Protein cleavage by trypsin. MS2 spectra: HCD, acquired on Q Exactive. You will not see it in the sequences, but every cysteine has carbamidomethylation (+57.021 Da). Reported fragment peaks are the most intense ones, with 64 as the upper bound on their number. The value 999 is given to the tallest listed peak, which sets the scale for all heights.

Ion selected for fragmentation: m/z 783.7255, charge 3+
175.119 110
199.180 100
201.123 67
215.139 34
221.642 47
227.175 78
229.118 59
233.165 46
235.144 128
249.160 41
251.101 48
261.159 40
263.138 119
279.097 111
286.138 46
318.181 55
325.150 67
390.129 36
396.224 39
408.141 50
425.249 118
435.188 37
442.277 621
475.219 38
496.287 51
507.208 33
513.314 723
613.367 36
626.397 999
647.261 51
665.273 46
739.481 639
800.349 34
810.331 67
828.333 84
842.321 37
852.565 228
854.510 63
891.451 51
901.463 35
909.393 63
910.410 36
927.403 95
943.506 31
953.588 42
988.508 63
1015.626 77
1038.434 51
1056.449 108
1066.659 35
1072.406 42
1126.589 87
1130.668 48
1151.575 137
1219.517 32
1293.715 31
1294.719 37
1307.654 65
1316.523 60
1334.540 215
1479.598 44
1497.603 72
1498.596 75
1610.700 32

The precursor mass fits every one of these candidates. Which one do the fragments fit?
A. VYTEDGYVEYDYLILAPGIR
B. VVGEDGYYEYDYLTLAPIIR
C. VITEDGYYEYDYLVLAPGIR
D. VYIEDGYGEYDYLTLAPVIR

Final answer: A, VYTEDGYVEYDYLILAPGIR. Match counts for b and y ions: 18 for A, 1 for B, 5 for C and 2 for D.

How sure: very high, 99%
Fragment ions: y1 +R 175.119 | y4 +PGI 442.277 | y4^2+ 221.642 | y5 +A 513.314 | y6 +L 626.397 | y7 +I 739.481 | y8 +L 852.565 | y9 +Y 1015.626 | y11 +YD 1293.715 | b2 +VY 263.138 | b6 665.273 | b7 +Y 828.333 | b8 +V 927.403 | b9 +E 1056.449 | b10 +Y 1219.517 | b11 +D 1334.540 | b12 +Y 1497.603 | b13 +L 1610.700 | y4-NH3 425.249 | y5-NH3 496.287 | b4-H2O 475.219 | b6-H2O 647.261 | b7-H2O 810.331 | b8-H2O 909.393 | b9-H2O 1038.434 | b11-H2O 1316.523 | b12-H2O 1479.598 | a2 235.144 | a7 800.349 | internal-LI-CO 199.180 | internal-VE-CO 201.123 | internal-LI 227.175 | internal-VE 229.118 | internal-YD-CO 251.101 | internal-YD 279.097 | internal-EYD-H2O 390.129 | internal-EYD 408.141 | internal-DGYV 435.188 | internal-VEYD 507.208 | y11 isotope 1294.719 | b12 isotope 1498.596